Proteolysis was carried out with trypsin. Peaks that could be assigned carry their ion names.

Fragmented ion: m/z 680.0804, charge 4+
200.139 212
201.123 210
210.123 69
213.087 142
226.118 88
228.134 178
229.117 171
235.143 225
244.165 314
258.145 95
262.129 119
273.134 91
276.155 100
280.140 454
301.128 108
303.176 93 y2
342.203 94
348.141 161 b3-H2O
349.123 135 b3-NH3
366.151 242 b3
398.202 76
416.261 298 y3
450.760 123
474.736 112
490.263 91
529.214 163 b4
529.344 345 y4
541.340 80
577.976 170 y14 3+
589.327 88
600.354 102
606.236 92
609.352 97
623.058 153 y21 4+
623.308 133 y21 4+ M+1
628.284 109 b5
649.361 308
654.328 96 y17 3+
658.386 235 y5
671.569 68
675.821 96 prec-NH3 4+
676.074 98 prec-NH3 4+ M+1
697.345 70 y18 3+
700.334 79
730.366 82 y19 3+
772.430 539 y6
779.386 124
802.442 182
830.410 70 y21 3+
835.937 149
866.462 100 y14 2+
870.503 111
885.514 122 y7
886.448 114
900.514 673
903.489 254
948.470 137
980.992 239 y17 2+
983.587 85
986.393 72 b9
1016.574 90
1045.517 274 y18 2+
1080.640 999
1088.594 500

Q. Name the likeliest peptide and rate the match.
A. NNHYVEGGDFGNREDKINELIQR
Match confidence: very strong